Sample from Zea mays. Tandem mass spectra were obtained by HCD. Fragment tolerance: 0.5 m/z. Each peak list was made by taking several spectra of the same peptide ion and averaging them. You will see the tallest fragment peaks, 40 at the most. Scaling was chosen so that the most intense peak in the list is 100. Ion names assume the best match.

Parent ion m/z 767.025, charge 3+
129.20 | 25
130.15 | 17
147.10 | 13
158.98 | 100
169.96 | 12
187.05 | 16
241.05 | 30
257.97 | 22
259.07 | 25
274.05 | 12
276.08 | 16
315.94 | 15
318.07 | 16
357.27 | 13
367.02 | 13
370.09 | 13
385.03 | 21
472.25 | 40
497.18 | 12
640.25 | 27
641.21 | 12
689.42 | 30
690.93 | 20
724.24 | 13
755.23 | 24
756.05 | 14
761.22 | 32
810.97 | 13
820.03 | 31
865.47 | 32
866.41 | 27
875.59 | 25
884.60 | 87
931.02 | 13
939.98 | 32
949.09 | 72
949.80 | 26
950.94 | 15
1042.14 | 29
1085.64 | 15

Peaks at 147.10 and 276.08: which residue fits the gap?
That is a gap of 128.98, so it matches glutamate (E) (residue mass 129.04).

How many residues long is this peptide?
19 residues long.

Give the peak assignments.
147.10: y1 | 158.98: imm(W) | 259.07: y2-NH3 | 276.08: y2 | 385.03: b3-H2O or y7++ | 472.25: y4 | 497.18: y9++ | 640.25: y6 | 641.21: y6 isotope | 690.93: y12++ | 724.24: y18+++ | 755.23: y13++ | 761.22: prec-H2O+++ | 810.97: y14-H2O++ | 820.03: y14++ | 865.47: y8 | 875.59: y15-H2O++ | 884.60: y15++ | 939.98: y16-H2O++ | 949.09: y16++ | 1042.14: y17++ | 1085.64: y18++

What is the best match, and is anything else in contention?
ESWEEEEEEEKPKPAPVEK (prob. 99%)

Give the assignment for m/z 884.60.
You are looking at y15++ at m/z 884.60, which corresponds to the last 15 residues (EEEEEEKPKPAPVEK), charge 2+.